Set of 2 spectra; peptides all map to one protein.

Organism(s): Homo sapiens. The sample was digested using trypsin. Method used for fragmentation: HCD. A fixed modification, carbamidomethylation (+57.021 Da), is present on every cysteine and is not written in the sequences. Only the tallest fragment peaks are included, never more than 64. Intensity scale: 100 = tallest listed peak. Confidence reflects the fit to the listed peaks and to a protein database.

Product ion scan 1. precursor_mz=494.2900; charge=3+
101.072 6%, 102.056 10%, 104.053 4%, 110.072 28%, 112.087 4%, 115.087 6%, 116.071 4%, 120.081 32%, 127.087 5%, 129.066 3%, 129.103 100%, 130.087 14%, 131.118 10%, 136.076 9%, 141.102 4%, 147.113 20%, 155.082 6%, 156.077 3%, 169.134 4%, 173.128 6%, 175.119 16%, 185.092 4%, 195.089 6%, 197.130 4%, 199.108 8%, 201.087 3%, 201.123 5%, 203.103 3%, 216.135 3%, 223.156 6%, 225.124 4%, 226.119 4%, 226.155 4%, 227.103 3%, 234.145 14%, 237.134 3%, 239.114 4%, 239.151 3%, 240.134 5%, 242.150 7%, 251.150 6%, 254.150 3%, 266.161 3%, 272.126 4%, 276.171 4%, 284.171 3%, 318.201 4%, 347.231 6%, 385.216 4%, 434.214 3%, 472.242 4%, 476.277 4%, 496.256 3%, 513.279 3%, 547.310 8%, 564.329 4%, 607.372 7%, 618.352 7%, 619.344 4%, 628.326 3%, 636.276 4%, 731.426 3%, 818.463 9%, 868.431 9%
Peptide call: LQKGHVSLAAELSK (confidence 99%)
Fragment annotation:
y1: 147.113
y2: 234.145
y3: 347.231
y4: 476.277
y5: 547.310
y6: 618.352
y7: 731.426
y8: 818.463
b2: 242.150
b5: 564.329
y1-H2O: 129.103
y1-NH3: 130.087
y2-H2O: 216.135
b2-NH3: 225.124
AAE internal: 272.126
Q immonium: 101.072
E immonium: 102.056
H immonium: 110.072

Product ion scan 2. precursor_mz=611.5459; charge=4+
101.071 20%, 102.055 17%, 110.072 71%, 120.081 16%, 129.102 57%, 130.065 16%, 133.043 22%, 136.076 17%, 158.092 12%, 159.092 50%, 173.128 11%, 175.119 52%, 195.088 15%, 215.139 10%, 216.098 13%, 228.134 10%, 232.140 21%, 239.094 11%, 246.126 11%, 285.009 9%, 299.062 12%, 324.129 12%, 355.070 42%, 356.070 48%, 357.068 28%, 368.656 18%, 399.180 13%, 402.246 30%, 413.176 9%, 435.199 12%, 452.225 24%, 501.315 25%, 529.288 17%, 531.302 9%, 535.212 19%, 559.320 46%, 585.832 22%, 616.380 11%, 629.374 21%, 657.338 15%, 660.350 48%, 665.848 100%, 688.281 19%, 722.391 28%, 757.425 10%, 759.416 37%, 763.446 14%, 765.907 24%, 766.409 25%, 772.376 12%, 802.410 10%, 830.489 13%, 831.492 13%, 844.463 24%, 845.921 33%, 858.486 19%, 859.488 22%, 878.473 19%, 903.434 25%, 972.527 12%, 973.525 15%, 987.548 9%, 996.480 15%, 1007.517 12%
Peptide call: KEGHWDCSICLVRNEPTVSR (confidence 99%)
Fragment annotation:
y1: 175.119
y5: 559.320
y7: 802.410
y9^2+: 529.288
y10^2+: 585.832
y11^2+: 665.848
y12^2+: 722.391
y13^2+: 765.907
y14^2+: 845.921
y15^2+: 903.434
y16^2+: 996.480
b4: 452.225
y1-NH3: 158.092
y11-NH3^2+: 657.338
b4-NH3: 435.199
b6-NH3^2+: 368.656
EGH internal: 324.129
E immonium: 102.055
H immonium: 110.072
C(cam) immonium: 133.043
W immonium: 159.092
y13^2+ isotope: 766.409
Probable second peptide in the scan: RFVQEVVQSQQVAVGR (3+), giving y2 232.140, y4 402.246, y5 501.315, b4 531.302, y6 629.374, b5 660.350, b6 759.416, y8 844.463, b7 858.486, y9 972.527

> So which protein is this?
E3 SUMO-protein ligase RanBP2 (RANBP2, P49792).